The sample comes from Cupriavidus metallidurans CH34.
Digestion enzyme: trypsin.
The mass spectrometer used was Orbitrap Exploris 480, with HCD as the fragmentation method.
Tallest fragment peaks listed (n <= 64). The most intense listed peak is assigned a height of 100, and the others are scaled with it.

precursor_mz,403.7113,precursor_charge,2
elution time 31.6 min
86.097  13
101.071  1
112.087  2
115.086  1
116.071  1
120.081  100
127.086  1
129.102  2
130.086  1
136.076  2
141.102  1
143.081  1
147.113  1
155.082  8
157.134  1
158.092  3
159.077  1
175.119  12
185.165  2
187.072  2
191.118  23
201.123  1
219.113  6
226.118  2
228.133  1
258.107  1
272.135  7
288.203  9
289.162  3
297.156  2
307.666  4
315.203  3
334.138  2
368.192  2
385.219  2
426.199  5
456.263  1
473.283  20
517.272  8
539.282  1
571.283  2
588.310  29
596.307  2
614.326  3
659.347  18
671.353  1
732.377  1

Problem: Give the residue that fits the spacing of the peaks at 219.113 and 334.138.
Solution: The two peaks differ by 115.025; this matches aspartate (D), residue mass 115.027.

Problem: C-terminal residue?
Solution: It is arginine (R).

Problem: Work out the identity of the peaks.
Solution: 175.12 y1+; 289.16 y2+; 473.28 y4+; 588.31 y5+; 659.35 y6+; 219.11 b2+; 334.14 b3+; 158.09 y1-NH3+; 272.14 y2-NH3+; 385.22 y3-NH3+; 571.28 y5-NH3+; 191.12 a2+; 159.08 internal AD-CO; 187.07 internal AD; 228.13 internal LN; 258.11 internal ADA; 86.10 L/I immonium; 112.09 R-NH3 immonium; 120.08 F immonium

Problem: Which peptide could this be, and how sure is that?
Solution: FADALNR
Confidence in the match: 0.98

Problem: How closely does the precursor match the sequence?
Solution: Since the calculated m/z is 403.7114, the error works out to -0.3 ppm.

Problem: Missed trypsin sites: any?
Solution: Missed sites: 0.

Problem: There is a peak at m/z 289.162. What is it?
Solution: The identity of the m/z 289.162 peak is y2+: the last 2 residues (NR), charge 1+.

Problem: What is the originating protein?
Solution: 3-phosphoshikimate 1-carboxyvinyltransferase (aroA, Q1LQH1), residues 293 to 299.